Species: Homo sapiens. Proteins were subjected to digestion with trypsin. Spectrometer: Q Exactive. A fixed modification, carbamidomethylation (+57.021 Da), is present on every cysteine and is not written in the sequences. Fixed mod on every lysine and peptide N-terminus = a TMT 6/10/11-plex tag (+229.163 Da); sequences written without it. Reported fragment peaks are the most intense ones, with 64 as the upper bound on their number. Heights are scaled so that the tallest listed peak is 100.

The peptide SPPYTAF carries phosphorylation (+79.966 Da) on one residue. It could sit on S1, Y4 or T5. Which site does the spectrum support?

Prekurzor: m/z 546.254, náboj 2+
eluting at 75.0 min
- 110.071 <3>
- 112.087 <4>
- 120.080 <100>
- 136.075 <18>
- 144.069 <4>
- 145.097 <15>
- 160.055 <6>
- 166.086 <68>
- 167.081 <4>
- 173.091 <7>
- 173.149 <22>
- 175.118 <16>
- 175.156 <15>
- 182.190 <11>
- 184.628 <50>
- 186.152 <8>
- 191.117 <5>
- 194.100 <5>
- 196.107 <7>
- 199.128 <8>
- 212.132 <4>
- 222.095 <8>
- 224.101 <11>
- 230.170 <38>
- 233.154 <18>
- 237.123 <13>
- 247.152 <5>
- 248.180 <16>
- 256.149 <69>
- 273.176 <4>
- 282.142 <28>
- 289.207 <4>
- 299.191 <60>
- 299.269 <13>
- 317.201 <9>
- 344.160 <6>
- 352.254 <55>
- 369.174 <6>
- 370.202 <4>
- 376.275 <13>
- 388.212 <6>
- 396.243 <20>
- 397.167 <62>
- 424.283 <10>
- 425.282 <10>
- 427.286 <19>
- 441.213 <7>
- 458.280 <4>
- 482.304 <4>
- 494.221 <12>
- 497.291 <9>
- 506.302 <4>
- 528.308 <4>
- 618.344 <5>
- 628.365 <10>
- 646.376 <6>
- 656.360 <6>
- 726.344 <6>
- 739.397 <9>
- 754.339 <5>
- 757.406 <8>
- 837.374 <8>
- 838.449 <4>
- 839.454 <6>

The answer is S1, corresponding to S(ph)PPYTAF. The ions b1 at 397.167 and b2 at 494.221 fit S1 and not Y4. A fit to b1 at 397.167, b2 at 494.221 and b4 at 754.339 is obtained with S1 and not with T5.

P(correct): 99%
Ions assigned: 120.080 (Imm-F), 166.086 (y1), 397.167 (b1), 230.170 (cleaved tag), 396.243 (b2-H3PO4), 136.075 (Imm-Y), 237.123 (y2), 494.221 (b2), 837.374 (b5-H2O), 757.406 (b5-H3PO4), 726.344 (a4), 656.360 (b4-H3PO4), 369.174 (a1), 754.339 (b4)